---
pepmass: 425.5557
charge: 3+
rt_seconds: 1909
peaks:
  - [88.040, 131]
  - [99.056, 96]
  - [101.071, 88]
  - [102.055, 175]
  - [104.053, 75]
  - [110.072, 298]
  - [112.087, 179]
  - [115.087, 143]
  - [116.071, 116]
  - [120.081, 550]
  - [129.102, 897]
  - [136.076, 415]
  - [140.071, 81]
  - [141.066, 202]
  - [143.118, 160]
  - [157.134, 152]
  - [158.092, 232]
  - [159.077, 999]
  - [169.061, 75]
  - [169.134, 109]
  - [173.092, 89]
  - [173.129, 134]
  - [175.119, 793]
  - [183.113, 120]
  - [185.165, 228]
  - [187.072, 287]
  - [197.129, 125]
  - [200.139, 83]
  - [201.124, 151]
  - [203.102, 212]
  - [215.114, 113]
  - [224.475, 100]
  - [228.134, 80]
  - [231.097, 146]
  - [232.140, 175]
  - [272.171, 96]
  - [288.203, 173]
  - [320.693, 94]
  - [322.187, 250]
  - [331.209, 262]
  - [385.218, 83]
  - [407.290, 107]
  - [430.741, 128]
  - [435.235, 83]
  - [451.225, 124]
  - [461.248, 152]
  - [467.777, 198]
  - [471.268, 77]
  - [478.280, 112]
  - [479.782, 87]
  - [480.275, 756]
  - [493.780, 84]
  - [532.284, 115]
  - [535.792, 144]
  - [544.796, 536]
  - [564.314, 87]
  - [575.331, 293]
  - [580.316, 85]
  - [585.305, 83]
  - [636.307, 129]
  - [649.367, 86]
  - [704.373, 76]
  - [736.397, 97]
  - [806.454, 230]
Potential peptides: {"DAEVREPFVGR": "high, 99%"}
Chemical formula: C55H87N17O18
Matched intensity: 50%
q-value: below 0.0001
Stretches of unproven order: none
Marked peaks: 88.040 (a1), 102.055 (imm E), 112.087 (imm R-NH3), 120.081 (imm F), 158.092 (y1-NH3), 159.077 (a2), 169.061 (b2-H2O), 175.119 (y1), 187.072 (b2), 215.114 (y2-NH3), 232.140 (y2), 331.209 (y3), 385.218 (internal EVR), 430.741 (y7++), 461.248 (y4-NH3), 471.268 (y8-H2O++), 478.280 (y4), 480.275 (y8++), 535.792 (y9-H2O++), 544.796 (y9++), 575.331 (y5), 580.316 (y10++), 704.373 (y6)

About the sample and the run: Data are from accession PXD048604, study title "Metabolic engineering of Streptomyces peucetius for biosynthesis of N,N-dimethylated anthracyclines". Organism(s): Streptomyces peucetius subsp. caesius. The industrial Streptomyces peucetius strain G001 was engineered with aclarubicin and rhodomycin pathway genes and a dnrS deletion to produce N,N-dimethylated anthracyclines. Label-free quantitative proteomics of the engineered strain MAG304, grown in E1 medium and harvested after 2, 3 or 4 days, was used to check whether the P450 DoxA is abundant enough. Cleaved with trypsin. The fragmentation method was HCD, and the measurements were made on Q Exactive HF.